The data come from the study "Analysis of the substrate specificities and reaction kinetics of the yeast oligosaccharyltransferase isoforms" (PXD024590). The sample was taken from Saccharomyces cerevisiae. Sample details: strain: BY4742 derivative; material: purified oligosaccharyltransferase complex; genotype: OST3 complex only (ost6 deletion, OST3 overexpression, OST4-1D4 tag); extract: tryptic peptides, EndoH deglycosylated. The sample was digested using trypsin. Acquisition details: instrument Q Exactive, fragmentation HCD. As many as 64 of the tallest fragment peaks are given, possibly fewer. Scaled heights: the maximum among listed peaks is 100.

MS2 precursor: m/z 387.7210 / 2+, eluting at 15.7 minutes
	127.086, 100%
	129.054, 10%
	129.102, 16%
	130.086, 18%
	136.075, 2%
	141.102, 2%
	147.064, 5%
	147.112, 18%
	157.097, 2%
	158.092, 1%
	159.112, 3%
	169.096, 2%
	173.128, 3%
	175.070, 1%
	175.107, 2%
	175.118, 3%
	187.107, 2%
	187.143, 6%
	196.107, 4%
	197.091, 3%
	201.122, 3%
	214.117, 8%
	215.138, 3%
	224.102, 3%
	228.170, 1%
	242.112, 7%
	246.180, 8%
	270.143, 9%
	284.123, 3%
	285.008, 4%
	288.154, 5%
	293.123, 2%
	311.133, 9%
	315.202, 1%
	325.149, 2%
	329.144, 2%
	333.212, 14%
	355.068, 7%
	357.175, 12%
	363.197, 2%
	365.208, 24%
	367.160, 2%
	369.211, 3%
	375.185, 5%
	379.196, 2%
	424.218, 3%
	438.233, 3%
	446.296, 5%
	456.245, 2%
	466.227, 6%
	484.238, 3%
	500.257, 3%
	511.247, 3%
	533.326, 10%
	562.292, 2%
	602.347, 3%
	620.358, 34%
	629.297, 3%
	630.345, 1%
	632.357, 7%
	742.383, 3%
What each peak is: y1+ (147.112), y2+ (246.180), y3+ (333.212), y4+ (446.296), y5+ (533.326), y6+ (620.358), b2+ (242.112), b3+ (329.144), y1-H2O+ (129.102), y1-NH3+ (130.086), y2-H2O+ (228.170), y3-H2O+ (315.202), y4-NH3++ (215.138), y6-H2O+ (602.347), b2-H2O+ (224.102), b3-H2O+ (311.133), b4-H2O+ (424.218), b5-H2O+ (511.247), a1+ (127.086), a2+ (214.117), internal SV-CO (159.112), internal SV-H2O (169.096), internal SI-CO (173.128), internal SS (175.070), internal SV (187.107), internal SI (201.122), internal SSI-H2O (270.143), internal SSI (288.154), internal SSIS (375.185)
Best candidate: [+57.0215]-PSSISVK
Confidence in the match: good
Chemical formula: C33H59N9O12; Theoretical neutral mass: 773.4283 Da; Precursor error: -1.1 ppm; Explained intensity: 69%; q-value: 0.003; Protein match: E3 ubiquitin-protein ligase RSP5 (RSP5, P39940); Protein's organism: Saccharomyces cerevisiae; Measured neutral mass: 773.427 Da; Order taken from the database: none